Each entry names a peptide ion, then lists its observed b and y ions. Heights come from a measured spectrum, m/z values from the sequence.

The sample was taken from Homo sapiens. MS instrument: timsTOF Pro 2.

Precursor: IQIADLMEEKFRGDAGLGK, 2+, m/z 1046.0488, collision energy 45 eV
374.240 999 y4
426.271 765 b4
445.277 812 y5
541.298 695 b5
654.382 570 b6
920.495 460 y9
1043.508 258 b9
1048.590 140 y10
1474.772 265 b12
1550.800 70 y14

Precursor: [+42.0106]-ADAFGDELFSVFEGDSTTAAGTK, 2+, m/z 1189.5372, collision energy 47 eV
300.119 407 b3
305.182 685 y3
376.219 320 y4
447.187 766 b4
447.256 250 y5
504.209 196 b5
548.304 421 y6
619.236 320 b6
649.352 337 y7
736.384 390 y8
748.278 999 b7
851.411 356 y9
861.362 993 b8
908.432 586 y10
1008.431 508 b9
1037.475 466 y11
1095.463 149 b10
1184.543 951 y12
1194.531 109 b11
1283.611 62 y13
1341.600 236 b12
1370.643 505 y14
1517.712 166 y15
1527.664 157 b14
1630.796 87 y16

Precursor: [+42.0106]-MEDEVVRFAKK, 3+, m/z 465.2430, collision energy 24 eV
275.208 132 y2
346.245 136 y3
374.745 173 y6++
424.279 173 y7++
488.801 233 y8++
493.313 166 y4
546.314 684 y9++
610.835 999 y10++
649.414 70 y5
748.483 64 y6
847.551 88 y7
976.594 26 y8

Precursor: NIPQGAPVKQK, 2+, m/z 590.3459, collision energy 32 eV
228.134 572 b2
403.266 520 y3
581.304 216 b6
599.388 577 y5
670.425 413 y6
727.446 460 y7
855.505 145 y8
952.557 999 y9

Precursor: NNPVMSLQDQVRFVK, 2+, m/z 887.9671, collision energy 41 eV
229.093 999 b2
556.255 466 b5
756.371 807 b7
891.505 791 y7
1219.679 774 y10
1382.685 674 b12

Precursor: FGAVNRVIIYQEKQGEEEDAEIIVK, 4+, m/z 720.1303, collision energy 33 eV
323.177 681 b6++
429.253 687 b8++
601.392 375 y5
616.306 119 y11++
645.347 437 b6
672.429 999 y6
744.383 573 y13++
744.415 545 b7
787.456 607 y7
808.904 647 y14++
857.499 324 b8
872.934 698 y15++
916.499 290 y8
916.986 749 b16++
954.465 363 y16++
970.583 278 b9
981.508 443 b17++
1011.007 431 y17++
1045.541 414 y9
1046.029 431 b18++
1103.542 443 b19++
1203.582 517 b21++
1231.605 301 y11
1260.124 358 b22++

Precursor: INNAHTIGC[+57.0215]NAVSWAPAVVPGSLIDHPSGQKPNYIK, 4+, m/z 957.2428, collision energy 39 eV
548.254 267 b10++
550.273 212 b5
583.772 226 b11++
633.306 325 b12++
676.822 541 b13++
764.405 130 b7
769.862 241 b14++
805.381 541 b15++
889.426 289 b17++
925.992 323 y17++
938.960 200 b18++
975.526 205 y18++
981.457 226 b9
988.494 166 b19++
1025.060 154 y19++
1034.563 277 y9
1060.579 378 y20++
1095.500 94 b10
1109.047 140 b22++
1109.105 999 y21++
1131.616 140 y10
1144.624 164 y22++
1165.589 144 b23++
1166.537 156 b11
1237.663 236 y23++
1265.606 253 b12
1268.675 94 y11
1281.179 185 y24++
1330.713 111 y25++
1352.638 113 b13
1496.786 130 y13
1538.717 55 b14
1609.754 166 b15

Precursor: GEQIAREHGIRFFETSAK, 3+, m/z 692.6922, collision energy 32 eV
406.230 824 y4
646.841 558 y11++
655.352 655 b6
784.395 474 b7
835.924 597 b14++
886.447 357 b15++
921.454 389 b8
929.963 578 b16++
965.482 999 b17++
985.510 539 y8